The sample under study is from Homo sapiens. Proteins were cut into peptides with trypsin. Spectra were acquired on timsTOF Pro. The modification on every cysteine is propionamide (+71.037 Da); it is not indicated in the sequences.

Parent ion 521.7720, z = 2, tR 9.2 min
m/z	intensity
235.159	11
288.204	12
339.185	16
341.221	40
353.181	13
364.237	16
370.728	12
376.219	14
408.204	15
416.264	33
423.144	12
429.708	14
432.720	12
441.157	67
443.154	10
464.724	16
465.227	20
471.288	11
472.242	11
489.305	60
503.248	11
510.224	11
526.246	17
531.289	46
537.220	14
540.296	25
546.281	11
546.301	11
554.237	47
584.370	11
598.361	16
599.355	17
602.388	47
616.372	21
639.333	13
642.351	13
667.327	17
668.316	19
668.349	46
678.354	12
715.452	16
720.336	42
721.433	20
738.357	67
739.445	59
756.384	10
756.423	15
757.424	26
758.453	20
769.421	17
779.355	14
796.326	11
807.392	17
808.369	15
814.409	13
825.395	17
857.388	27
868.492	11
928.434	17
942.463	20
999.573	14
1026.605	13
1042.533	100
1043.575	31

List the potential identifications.
#1 CEHLLASAK	99%

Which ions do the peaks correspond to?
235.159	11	?
288.204	12	?
339.185	16	?
341.221	40	?
353.181	13	?
364.237	16	int. HLL
370.728	12	?
376.219	14	y4
408.204	15	?
416.264	33	?
423.144	12	b3-H2O
429.708	14	?
432.720	12	?
441.157	67	b3
443.154	10	?
464.724	16	?
465.227	20	?
471.288	11	y5-H2O
472.242	11	?
489.305	60	y5
503.248	11	?
510.224	11	?
526.246	17	a4
531.289	46	?
537.220	14	?
540.296	25	?
546.281	11	?
546.301	11	?
554.237	47	b4
584.370	11	?
598.361	16	?
599.355	17	?
602.388	47	y6
616.372	21	?
639.333	13	a5
642.351	13	?
667.327	17	b5
668.316	19	?
668.349	46	?
678.354	12	?
715.452	16	?
720.336	42	?
721.433	20	y7-H2O
738.357	67	b6
739.445	59	y7
756.384	10	?
756.423	15	?
757.424	26	?
758.453	20	?
769.421	17	?
779.355	14	?
796.326	11	?
807.392	17	b7-H2O
808.369	15	?
814.409	13	?
825.395	17	b7
857.388	27	?
868.492	11	y8
928.434	17	?
942.463	20	?
999.573	14	?
1026.605	13	?
1042.533	100	precursor
1043.575	31	?

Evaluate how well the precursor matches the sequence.
Error +1.7 ppm vs. calculated m/z 521.7711.